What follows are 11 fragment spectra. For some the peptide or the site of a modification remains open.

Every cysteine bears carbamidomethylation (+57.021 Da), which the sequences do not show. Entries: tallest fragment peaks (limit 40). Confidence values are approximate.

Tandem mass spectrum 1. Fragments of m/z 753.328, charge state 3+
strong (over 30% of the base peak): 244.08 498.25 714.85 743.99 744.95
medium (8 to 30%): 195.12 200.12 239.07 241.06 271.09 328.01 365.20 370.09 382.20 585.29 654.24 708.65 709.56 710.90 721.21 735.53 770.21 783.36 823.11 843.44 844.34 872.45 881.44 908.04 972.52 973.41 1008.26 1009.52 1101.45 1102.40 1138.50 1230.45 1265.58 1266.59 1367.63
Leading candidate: KAQAVSEEEEEEEGKSSS[Phospho]PK
Confidence: low, 55%
Other candidates: KAQAVSEEEEEEEGKS[Phospho]SSPK (very low, 35%); KAQAVSEEEEEEEGKSS[Phospho]SPK (very low, 5%)
These differ only in where the modification sits.
Species: Homo sapiens
Peak identities (first sequence): b2 (200.12); y2 (244.08); b3 (328.01); b4-NH3 (382.20); y4 or b5 (498.25); y5 or b6 (585.29); y12^2+ (708.65); y19^3+ (710.90); y7 (770.21); b8 (843.44); b9 (972.52); b9 M+1 (973.41); b18^2+ (1008.26); b10 (1101.45); b10 M+1 (1102.40); b11 (1230.45)

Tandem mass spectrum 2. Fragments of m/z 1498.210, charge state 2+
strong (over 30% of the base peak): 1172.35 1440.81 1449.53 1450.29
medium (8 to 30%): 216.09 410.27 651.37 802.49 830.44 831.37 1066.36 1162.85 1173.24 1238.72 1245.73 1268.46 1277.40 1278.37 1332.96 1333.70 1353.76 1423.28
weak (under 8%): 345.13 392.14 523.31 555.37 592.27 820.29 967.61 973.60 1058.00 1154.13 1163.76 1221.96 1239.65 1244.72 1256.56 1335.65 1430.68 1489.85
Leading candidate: SQEPIPDDQK[Label:13C(6)15N(2)]VS[Phospho]DDDK[Label:13C(6)15N(2)]EK[Label:13C(6)15N(2)]GEGALPTGK[Label:13C(6)15N(2)]
Confidence: very high, 99%
Other candidates: n/a
Elemental formula: C96[13C]24H196N25[15N]8O52P
Matched intensity: 54%
Species: Homo sapiens
Order not shown by the fragments: S1-Q2, P4-I5, P6-D8, Q9-V11, S12-D14, K16-E17, K18-E20, G21-A22, P24-K27
Peak identities: b2 (216.09); b3 (345.13); y4-H2O (392.14); y4 (410.27); y5 (523.31); b5 (555.37); y7 (651.37); y9-NH3 (820.29); b15-H3PO4^2+ (830.44); y10 (973.60); y19^2+ (1058.00); y20-H3PO4^2+ (1066.36); y22-H3PO4^2+ or y21^2+ (1172.35); y12 (1238.72); y12 M+1 (1239.65); b23-H3PO4^2+ (1244.72); b11 (1245.73); y24-H3PO4^2+ or y23^2+ (1277.40); y13-H2O (1335.65); y13 (1353.76); precursor-H3PO4^2+ (1449.53)

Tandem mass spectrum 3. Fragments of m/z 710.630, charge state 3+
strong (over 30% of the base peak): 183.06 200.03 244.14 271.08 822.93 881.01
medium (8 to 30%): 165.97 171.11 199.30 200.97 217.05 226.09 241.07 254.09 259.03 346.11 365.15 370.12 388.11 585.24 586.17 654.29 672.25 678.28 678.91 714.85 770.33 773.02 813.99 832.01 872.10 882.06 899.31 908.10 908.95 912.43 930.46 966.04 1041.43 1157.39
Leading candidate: AQAVSEEEEEEEGKSSS[Phospho]PK
Confidence: moderate, 80%
Other candidates: AQAVSEEEEEEEGKS[Phospho]SSPK (very low, 10%); AQAVSEEEEEEEGKSS[Phospho]SPK (very low, 10%)
These differ only in where the modification sits.
Species: Homo sapiens
Peak identities (first sequence): b2-NH3 (183.06); b2 (200.03); y2-H2O (226.09); y2 (244.14); b3-NH3 (254.09); b3 (271.08); b4 (370.12); y5 (585.24); precursor-H3PO4^3+ (678.28); y7 (770.33); y13^2+ or b14^2+ (773.02); y15-H3PO4^2+ (832.01); y15^2+ (881.01); y8 (899.31); y16^2+ (930.46); y17^2+ (966.04); y10 (1157.39)

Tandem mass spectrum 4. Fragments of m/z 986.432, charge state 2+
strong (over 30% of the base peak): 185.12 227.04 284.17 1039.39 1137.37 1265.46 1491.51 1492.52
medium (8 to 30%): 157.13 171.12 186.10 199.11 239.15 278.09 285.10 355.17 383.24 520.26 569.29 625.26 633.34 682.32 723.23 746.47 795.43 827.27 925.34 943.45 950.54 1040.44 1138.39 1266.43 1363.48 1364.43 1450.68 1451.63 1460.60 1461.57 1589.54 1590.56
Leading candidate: ALVVPEPEPDSDS[Phospho]NQER[Label:13C(6)15N(4)]
Confidence: high, 90%
Other candidates: ALVVPEPEPDS[Phospho]DSNQER[Label:13C(6)15N(4)] (very low, 5%)
These differ only in where the modification sits.
Elemental formula: C72[13C]6H125N18[15N]4O35P
Matched intensity: 76%
Species: Homo sapiens
Order not shown by the fragments: A1-V3, P9-D10, S11-D12, S13-R17
Peak identities (first sequence): a2 (157.13); y1 or b2 (185.12); b3 (284.17); a4 (355.17); b4 (383.24); y9-H3PO4^2+ (520.26); y9^2+ (569.29); y5-H3PO4 (625.26); y11-H3PO4^2+ (633.34); y11^2+ (682.32); y5 (723.23); y13-H3PO4^2+ (746.47); y13^2+ (795.43); y7-H3PO4 (827.27); y7 (925.34); y9-H3PO4 (1039.39); y9 (1137.37); y9 M+1 (1138.39); y11-H3PO4 (1265.46); y10 (1266.43); y11 (1363.48); y11 M+1 (1364.43); y13-H3PO4 (1491.51); y12 (1492.52); y13 (1589.54); y13 M+1 (1590.56)

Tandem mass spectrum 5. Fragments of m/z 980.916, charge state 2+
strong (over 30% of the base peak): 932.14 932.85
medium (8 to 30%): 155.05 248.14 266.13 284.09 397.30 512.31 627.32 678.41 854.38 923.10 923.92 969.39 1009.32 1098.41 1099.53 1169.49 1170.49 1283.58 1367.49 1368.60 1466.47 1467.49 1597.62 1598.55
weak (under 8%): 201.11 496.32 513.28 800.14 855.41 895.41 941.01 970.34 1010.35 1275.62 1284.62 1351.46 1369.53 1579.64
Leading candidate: K[Label:13C(6)15N(2)]ETES[Phospho]EAEDNLDDLEK[Label:13C(6)15N(2)]
Confidence: moderate, 65%
Other candidates: K[Label:13C(6)15N(2)]ET[Phospho]ESEAEDNLDDLEK[Label:13C(6)15N(2)] (very low, 35%)
These differ only in where the modification sits.
Species: Homo sapiens
Peak identities (first sequence): y1 (155.05); b2-H2O (248.14); b2 (266.13); y2 (284.09); y3 (397.30); b4 (496.32); y4 (512.31); y4 M+1 (513.28); y5 (627.32); y7 (854.38); y7 M+1 (855.41); precursor-H3PO4^2+ (932.14); y8 (969.39); b9-H3PO4 (1009.32); b9-H3PO4 M+1 (1010.35); y9 (1098.41); y10 (1169.49); b12-H3PO4 (1351.46); y12-H3PO4 (1367.49); y12-H3PO4 M+1 (1368.60); b13-H3PO4 (1466.47); b13-H3PO4 M+1 (1467.49); b14-H3PO4 (1579.64); y14-H3PO4 (1597.62); y14-H3PO4 M+1 (1598.55)

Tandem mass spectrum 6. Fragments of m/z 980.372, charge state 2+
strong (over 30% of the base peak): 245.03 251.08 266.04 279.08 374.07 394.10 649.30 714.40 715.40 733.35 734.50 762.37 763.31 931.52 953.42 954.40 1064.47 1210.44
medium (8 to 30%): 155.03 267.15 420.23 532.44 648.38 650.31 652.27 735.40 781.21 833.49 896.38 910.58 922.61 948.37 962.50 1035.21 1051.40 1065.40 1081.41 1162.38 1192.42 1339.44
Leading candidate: DYDEEEQGYDS[Phospho]EK[Label:13C(6)15N(2)]EK[Label:13C(6)15N(2)]
Confidence: very high, 99%
Other candidates: n/a
Elemental formula: C65[13C]12H111N14[15N]4O39P
Matched intensity: 47%
Species: Homo sapiens
Order not shown by the fragments: D1-Y2, G8-E12, K13-E14
Peak identities: y1 (155.03); a2 (251.08); b2 (279.08); b3 (394.10); y3 (420.23); b5 (652.27); y6-H3PO4 (733.35); b6 (781.21); y7-H3PO4 (896.38); precursor-H3PO4^2+ (931.52); b8-H2O (948.37); y8-H3PO4 (953.42); y8-H3PO4 M+1 (954.40); y8 (1051.40); y9-H3PO4 (1081.41); y9-NH3 (1162.38); y10-H3PO4 (1210.44); y11-H3PO4 (1339.44)

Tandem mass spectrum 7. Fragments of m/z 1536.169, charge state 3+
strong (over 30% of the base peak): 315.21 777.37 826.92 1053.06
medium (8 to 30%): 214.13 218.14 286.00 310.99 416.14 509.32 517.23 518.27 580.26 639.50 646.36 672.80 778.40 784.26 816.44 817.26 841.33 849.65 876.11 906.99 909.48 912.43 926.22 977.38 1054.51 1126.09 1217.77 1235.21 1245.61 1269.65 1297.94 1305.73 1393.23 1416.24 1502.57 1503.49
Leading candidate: unassigned

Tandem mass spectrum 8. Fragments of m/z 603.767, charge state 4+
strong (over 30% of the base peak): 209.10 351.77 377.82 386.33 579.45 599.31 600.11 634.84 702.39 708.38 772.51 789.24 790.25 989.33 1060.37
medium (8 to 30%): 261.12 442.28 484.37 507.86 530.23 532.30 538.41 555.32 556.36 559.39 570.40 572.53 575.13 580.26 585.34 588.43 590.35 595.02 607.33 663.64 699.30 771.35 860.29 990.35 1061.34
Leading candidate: EREDSGDAEAHAFKS[Phospho]PSKENK
Confidence: very high, 98%
Other candidates: n/a
Elemental formula: C96H151N30O41P
Matched intensity: 53%
Species: Homo sapiens
Order not shown by the fragments: E1-D4, S5-D7, H11-A12, P16-E19, N20-K21
Peak identities: y2 (261.12); y6^2+ (351.77); b4 (530.23); y10-H3PO4^2+ (559.39); precursor-H3PO4^4+ (579.45); b11-H2O^2+ (590.35); b12^2+ (634.84); b13-H2O^2+ (699.30); y6 (702.39); b13^2+ (708.38); y7-H3PO4 (771.35); b14^2+ (772.51); b7 (789.24); b7 M+1 (790.25); b8 (860.29); b9 (989.33); b9 M+1 (990.35); b10 (1060.37); b10 M+1 (1061.34)

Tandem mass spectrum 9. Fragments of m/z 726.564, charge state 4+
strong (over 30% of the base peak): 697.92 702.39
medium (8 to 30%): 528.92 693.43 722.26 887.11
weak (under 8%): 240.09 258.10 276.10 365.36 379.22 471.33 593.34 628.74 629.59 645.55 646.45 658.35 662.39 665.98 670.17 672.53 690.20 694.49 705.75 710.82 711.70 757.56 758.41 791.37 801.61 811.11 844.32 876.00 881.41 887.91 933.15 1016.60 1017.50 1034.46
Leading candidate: ERDKEVS[Phospho]DDEAEEKEDKEEEKEK
Confidence: very high, 99%
Other candidates: n/a
Elemental formula: C113H184N31O56P
Matched intensity: 57%
Species: Homo sapiens
Order not shown by the fragments: E1-E5, S7-D8, D9-E10, A11-E13, K14-E15, D16-K17, E19-K21, E22-K23
Peak identities: y2 (276.10); b6^2+ (379.22); b8-H3PO4^2+ (471.33); b9-H3PO4^2+ (528.92); b10-H3PO4^2+ (593.34); b11-H3PO4^2+ (628.74); y10^2+ (646.45); b5 (658.35); y5 (662.39); b12-H3PO4^2+ (693.43); precursor-H3PO4^4+ (702.39); precursor-H2O^4+ (722.26); y6 (791.37); y13^2+ (811.11); y15^2+ (933.15); y8 (1034.46)

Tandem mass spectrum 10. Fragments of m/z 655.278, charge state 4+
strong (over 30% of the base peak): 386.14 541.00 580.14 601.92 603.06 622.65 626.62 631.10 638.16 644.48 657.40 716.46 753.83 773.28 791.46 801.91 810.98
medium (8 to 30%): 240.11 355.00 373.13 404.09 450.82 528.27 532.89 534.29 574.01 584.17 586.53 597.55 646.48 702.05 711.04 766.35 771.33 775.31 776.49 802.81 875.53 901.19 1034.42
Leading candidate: DKEVS[Phospho]DDEAEEKEDKEEEKEK
Confidence: very high, 99%
Other candidates: n/a
Elemental formula: C102H165N26O52P
Matched intensity: 38%
Species: Homo sapiens
Order not shown by the fragments: D1-D6, K12-E17, K19-K21
Peak identities: b3-H2O (355.00); b7-H3PO4^2+ (386.14); y3 (404.09); y4 (532.89); b5-H3PO4 or y13^3+ (541.00); precursor-H3PO4^4+ (631.10); y10^2+ (646.48); y11^2+ (711.04); b6 (753.83); y12^2+ (775.31); y13^2+ (810.98); y14^2+ (875.53); y7-H2O (901.19); y8 or b17-H2O^2+ (1034.42)

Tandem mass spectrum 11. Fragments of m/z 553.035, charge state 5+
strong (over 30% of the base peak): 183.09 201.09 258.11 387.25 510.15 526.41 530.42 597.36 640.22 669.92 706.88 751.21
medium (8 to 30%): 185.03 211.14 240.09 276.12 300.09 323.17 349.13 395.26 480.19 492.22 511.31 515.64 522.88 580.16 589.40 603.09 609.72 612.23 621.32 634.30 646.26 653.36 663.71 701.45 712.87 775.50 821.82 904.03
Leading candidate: unassigned

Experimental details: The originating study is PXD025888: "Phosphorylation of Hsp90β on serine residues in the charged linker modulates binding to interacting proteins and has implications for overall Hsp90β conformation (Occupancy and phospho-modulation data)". Sample source (organism): Homo sapiens. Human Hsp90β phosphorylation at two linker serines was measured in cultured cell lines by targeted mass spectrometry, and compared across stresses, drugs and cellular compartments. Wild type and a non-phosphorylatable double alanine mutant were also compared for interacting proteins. Measured on Orbitrap Fusion. Expect fragment mass errors of up to 0.5 m/z.